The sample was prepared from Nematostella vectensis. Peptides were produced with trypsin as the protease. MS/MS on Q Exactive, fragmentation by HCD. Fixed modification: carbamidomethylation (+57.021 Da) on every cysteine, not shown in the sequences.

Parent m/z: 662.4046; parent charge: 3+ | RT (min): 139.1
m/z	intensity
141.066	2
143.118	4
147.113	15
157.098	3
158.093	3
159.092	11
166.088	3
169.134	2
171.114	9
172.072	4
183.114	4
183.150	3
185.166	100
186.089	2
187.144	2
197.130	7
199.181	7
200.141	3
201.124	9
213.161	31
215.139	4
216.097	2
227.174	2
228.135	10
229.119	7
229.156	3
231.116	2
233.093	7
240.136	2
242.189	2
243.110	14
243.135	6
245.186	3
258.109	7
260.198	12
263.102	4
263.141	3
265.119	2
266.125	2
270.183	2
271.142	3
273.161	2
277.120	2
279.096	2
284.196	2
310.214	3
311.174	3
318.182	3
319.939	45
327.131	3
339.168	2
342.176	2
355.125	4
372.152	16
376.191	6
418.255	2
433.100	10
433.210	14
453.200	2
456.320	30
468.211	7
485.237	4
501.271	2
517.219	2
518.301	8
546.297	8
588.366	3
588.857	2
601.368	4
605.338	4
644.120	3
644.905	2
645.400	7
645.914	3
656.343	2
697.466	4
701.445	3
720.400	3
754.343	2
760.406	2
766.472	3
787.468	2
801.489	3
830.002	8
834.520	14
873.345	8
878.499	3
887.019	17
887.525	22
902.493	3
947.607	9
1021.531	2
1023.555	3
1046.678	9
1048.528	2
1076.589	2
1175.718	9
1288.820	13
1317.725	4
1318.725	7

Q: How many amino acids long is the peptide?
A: Its length is 18 residues.

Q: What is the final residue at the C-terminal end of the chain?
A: Residue: lysine (K).

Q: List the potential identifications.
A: VINGAEILEVLHQLPVIK, firm, 99%

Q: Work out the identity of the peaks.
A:
  185.166 a2
  213.161 b2
  456.320 y4
  887.525 y16^2 iso1
  887.019 y16^2
  372.152 int NGAE
  147.113 y1
  834.520 y7
  243.110 int NGA
  1288.820 y11
  260.198 y2
  228.135 int IN
  1046.678 y9
  947.607 y8
  1175.718 y10
  201.124 int EV-CO
  830.002 y15^2
  229.119 int EV
  199.181 int IL-CO
  197.130 int PV
  258.109 int GAE
  243.135 int EI
  215.139 int EI-CO
  697.466 y6
  172.072 int NG
  878.499 y16-NH3^2
  200.141 int IN-CO
  801.489 y14^2
  310.214 int LPV
  701.445 y12^2
  588.366 y10^2
  644.905 y11^2
  242.189 y2-H2O
  227.174 int IL
  169.134 int PV-CO
  266.125 int HQ

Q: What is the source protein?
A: 26S proteasome non-ATPase regulatory subunit 6 (NEMVEDRAFT_v1g195005, A7SZN8), residues 240 to 257.

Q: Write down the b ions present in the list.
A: b2.

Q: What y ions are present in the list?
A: y1, y2, y4, y6, y7, y8, y9, y10, y11, y12, y14, y15 and y16.

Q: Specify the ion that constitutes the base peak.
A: m/z: 185.166 | Ion: a2 | Description: the first 2 residues (VI), charge 1+, minus CO